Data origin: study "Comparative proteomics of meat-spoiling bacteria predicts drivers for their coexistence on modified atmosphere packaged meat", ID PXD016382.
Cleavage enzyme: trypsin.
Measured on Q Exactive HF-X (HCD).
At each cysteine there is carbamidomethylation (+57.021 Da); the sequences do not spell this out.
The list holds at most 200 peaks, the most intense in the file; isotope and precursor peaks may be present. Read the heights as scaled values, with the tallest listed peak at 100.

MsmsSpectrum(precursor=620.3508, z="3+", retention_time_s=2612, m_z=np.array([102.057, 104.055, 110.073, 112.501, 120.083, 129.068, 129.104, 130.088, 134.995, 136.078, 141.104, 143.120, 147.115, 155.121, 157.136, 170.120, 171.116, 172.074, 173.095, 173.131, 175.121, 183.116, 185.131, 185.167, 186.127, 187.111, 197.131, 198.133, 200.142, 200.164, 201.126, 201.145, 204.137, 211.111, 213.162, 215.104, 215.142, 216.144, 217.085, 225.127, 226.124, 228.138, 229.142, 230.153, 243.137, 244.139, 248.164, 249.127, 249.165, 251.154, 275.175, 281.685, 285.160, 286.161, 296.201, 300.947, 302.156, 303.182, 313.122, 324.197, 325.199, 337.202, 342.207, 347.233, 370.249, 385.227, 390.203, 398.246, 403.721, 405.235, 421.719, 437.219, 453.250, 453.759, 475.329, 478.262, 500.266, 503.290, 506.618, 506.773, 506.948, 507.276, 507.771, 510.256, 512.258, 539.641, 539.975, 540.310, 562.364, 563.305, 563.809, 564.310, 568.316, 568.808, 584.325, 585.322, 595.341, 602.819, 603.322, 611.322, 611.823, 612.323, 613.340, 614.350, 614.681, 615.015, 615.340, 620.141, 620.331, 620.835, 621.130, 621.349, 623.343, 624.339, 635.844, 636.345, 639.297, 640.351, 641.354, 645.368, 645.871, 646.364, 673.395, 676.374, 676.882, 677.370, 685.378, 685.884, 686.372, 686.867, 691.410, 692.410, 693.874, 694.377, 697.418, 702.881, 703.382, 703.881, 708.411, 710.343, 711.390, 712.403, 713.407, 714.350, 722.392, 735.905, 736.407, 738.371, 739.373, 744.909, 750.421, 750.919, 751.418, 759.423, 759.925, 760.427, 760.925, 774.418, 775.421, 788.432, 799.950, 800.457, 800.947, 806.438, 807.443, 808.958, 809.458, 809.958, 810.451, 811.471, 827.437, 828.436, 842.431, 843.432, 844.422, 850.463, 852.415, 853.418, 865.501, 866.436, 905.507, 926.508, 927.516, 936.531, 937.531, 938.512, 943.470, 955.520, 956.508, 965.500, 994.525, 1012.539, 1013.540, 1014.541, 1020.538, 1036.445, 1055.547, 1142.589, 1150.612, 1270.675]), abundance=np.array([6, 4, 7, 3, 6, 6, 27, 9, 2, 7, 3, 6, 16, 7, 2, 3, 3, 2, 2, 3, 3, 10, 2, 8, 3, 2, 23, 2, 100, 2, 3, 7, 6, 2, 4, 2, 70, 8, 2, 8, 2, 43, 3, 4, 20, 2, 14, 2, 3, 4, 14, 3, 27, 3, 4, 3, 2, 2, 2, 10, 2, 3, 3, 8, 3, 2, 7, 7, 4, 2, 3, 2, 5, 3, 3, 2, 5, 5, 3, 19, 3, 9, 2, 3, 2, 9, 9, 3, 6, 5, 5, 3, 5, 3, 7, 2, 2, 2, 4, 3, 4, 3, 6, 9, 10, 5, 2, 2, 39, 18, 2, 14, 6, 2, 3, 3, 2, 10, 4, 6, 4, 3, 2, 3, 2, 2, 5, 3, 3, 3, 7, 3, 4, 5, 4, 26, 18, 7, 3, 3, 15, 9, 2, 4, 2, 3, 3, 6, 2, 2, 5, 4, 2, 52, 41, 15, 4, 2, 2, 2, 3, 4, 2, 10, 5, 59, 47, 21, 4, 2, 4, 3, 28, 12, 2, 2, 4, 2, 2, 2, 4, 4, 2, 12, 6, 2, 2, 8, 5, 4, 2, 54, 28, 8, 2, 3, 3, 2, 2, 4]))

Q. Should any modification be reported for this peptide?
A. None.

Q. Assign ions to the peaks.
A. 215.142 (a(2)); 808.958 (y(14)^2); 759.423 (y(13)^2); 809.458 (y(14)^2 13C); 759.925 (y(13)^2 13C); 129.104 (y(1)-H2O); 702.881 (y(12)^2); 809.958 (y(14)^2 13C2); 243.137 (b(2)); 703.382 (y(12)^2 13C); 147.115 (y(1)); 760.427 (y(13)^2 13C2); 248.164 (y(2)); 936.531 (b(8)-H2O); 806.438 (y(7)); 324.197 (b(3)-H2O); 614.681 (prec-H2O^3 13C); 614.350 (prec-H2O^3); 539.641 (y(14)^3); 130.088 (y(1)-NH3); 539.975 (y(14)^3 13C); 216.144 (a(2) 13C); 347.233 (y(3)); 225.127 (b(2)-H2O); 703.881 (y(12)^2 13C2); 691.410 (y(6)); 645.368 (y(11)^2); 102.057 (a(1)); 937.531 (b(8)-H2O 13C); 562.364 (y(5)); 750.421 (y(13)-H2O^2); 807.443 (y(7) 13C); 615.015 (prec-H2O^3 13C2); 694.377 (y(12)-H2O^2 13C); 645.871 (y(11)^2 13C); 693.874 (y(12)-H2O^2); 760.925 (y(13)^2 13C3); 403.721 (y(7)^2); 230.153 (y(2)-H2O); 750.919 (y(13)-H2O^2 13C); 800.457 (y(14)-H2O^2 13C); 905.507 (y(8)); 506.948 (y(13)^3 13C); 799.950 (y(14)-H2O^2); 692.410 (y(6) 13C); 342.207 (b(3)); 475.329 (y(4)); 506.618 (y(13)^3); 281.685 (y(5)^2); 337.202 (y(6)-H2O^2); 708.411 (b(6)-H2O); 540.310 (y(14)^3 13C2); 249.165 (y(2) 13C); 673.395 (y(6)-H2O); 751.418 (y(13)-H2O^2 13C2); 1020.538 (y(9)); 244.139 (b(2) 13C); 865.501 (y(15)^2); 325.199 (b(3)-H2O 13C); 385.227 (int. IDR); 788.432 (y(7)-H2O)

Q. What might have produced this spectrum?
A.
1) EIVIDRLDVDESKVTK	99%
Probable co-eluting peptide: NIGIMAHIDAGK, charge 2, m/z 620.34; its peaks: 204.137 (y(2)); 228.138 (b(2)); 275.175 (y(3)); 285.160 (b(3)); 390.203 (y(4)); 398.246 (b(4)); 503.290 (y(5)); 640.351 (y(6)); 711.390 (y(7)); 842.431 (y(8)); 955.520 (y(9)); 965.500 (b(9)); 1012.539 (y(10))